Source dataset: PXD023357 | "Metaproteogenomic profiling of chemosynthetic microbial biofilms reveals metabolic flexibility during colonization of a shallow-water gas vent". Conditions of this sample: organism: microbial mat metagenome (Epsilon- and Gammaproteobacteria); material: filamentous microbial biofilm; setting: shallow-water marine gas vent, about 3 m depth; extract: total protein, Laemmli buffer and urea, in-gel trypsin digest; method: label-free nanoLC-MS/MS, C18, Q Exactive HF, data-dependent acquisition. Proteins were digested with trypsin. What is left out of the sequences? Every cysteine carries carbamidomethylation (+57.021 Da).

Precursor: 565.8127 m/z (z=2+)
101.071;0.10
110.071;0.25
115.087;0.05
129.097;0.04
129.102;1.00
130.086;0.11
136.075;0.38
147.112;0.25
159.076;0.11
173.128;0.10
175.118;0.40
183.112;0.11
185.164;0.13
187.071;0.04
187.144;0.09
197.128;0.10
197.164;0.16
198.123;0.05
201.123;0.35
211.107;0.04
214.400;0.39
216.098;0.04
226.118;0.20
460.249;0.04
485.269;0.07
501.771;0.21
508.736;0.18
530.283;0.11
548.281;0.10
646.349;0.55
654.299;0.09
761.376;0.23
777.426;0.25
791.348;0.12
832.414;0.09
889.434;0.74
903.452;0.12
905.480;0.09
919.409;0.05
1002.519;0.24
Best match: KIGAN[Deamidated]SVGVER (firm, 99%)
Mods: deamidation on N5 | Error: +1.5 ppm | Matched intensity: 30% | Measured neutral mass: 1129.611 Da
Peak labels: y9 = 889.434; y6 = 646.349; y1 = 175.118; y10 = 1002.519; y7 = 761.376; y8 = 832.414; b5 = 485.269; y4 = 460.249